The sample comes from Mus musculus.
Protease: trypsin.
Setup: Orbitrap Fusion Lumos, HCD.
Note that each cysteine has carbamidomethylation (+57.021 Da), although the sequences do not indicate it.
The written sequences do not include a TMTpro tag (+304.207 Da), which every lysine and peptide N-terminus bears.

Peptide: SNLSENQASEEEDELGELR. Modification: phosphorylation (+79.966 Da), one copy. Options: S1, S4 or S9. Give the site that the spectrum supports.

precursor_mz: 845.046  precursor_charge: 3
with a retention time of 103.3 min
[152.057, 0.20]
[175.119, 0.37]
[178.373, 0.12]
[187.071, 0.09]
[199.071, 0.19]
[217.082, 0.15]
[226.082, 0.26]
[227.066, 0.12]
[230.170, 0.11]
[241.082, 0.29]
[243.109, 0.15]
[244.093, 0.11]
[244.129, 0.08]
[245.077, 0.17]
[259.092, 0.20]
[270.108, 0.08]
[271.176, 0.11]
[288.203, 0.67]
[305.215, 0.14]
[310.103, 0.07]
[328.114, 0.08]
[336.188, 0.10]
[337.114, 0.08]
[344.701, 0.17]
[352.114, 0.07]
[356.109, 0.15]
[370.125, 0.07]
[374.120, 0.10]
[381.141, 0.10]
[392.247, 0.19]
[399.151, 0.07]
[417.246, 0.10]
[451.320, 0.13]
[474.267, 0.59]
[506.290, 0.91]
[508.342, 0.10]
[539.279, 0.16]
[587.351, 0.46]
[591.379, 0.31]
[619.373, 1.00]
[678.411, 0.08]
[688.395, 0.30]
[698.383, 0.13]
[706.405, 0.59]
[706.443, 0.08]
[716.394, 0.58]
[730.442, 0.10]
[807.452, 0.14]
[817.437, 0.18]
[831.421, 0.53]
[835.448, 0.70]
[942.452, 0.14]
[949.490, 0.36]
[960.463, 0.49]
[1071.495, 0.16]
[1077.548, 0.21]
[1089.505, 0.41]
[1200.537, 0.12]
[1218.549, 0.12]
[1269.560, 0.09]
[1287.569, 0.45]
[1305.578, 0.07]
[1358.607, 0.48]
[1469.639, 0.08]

The position is S9, as in SNLSENQAS(+79.97)EEEDELGELR. With the modification on S9 there is a fit to b4 at 706.405, b5 at 835.448 and b6 at 949.490; with it on S4 there is not. The assignment to S9 agrees with b2 at 506.290, b3 at 619.373 and b5 at 835.448, while the assignment to S1 does not.

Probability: 0.99
Peak labels: b3 = 619.373; b2 = 506.290; b5 = 835.448; y2 = 288.203; y4 = 474.267; b4 = 706.405; y6 = 716.394; y7 = 831.421; y8 = 960.463; y12-H3PO4 = 1358.607; y5 = 587.351; y11-H3PO4 = 1287.569; y9 = 1089.505; y1 = 175.119; b6 = 949.490; a3 = 591.379; b4-H2O = 688.395; internal EE-H2O = 241.082; internal EN-H2O = 226.082; b7 = 1077.548; internal EE = 259.092; internal SE-H2O = 199.071; b1 = 392.247; b5-H2O = 817.437; internal ED = 245.077; y9-H2O = 1071.495; internal NQ = 243.109; internal SE = 217.082; internal EED-H2O = 356.109; a5 = 807.452; whole tag = 305.215; y8-H2O = 942.452; y6-H2O = 698.383; y10 = 1218.549; internal ED-H2O = 227.066; y10-H2O = 1200.537; internal EN = 244.093; y2-NH3 = 271.176; y3 = 417.246; internal EED = 374.120; internal GE = 187.071; a4 = 678.411